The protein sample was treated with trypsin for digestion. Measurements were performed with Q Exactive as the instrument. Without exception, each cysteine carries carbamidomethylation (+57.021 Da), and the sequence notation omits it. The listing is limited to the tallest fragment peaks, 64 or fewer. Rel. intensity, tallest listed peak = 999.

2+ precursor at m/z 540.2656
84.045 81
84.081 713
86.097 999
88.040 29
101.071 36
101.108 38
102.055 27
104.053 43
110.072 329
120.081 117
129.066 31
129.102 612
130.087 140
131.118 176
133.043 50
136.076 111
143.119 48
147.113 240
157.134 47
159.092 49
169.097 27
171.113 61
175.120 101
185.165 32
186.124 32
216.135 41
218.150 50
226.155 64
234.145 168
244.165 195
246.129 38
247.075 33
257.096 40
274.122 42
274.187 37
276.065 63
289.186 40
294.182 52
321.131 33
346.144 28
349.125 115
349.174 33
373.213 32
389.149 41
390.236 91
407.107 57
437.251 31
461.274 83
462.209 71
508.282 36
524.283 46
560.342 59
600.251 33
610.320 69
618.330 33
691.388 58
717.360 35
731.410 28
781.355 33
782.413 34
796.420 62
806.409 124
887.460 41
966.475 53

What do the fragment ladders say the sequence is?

Since the precursor at m/z 540.2656 has charge 2+, its neutral mass is 1078.517 Da.

The y-ion series, read from the C-terminus, with a start of 19.018 (water plus a proton):
y1 147.113: +128.095 = K
y2 218.150: +71.037 = A
y3 289.186: +71.036 = A
y4 390.236: +101.050 = T
y5 461.274: +71.038 = A
y6 560.342: +99.068 = V
y7 691.388: +131.046 = M
y8 806.409: +115.021 = D
Beyond the last y ion, up to the whole peptide (MH+): 273.11 = a gap that may be C(+57.02) + L/I, or S + W (this step gives no order)

The b series is read from the N-terminus and starts from a proton (1.007):
b2 274.122: +273.115 = a gap that may be C(+57.02) + L/I, or S + W (this step gives no order)
b3 389.149: +115.027 = D

Reading, N- to C-terminus: <gap 273.115>DMVATAAK (unresolved stretches are given as masses).

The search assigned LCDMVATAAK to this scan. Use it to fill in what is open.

- LC[Carbamidomethyl]: calculated 273.115, observed 273.115
Total: 1078.515 Da calculated, 1078.517 Da from the precursor.

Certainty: confident
Peak annotations: 147.11 = y1, 218.15 = y2, 289.19 = y3, 390.24 = y4, 461.27 = y5, 560.34 = y6, 691.39 = y7, 806.41 = y8, 274.12 = b2, 389.15 = b3, 129.10 = y1-H2O, 130.09 = y1-NH3, 373.21 = y4-NH3, 246.13 = a2, 346.14 = int(DMV), 407.11 = int(CDM), 84.08 = immonium K-NH3, 86.10 = immonium L/I, 88.04 = immonium D, 101.11 = immonium K, 104.05 = immonium M, 133.04 = immonium C(cam)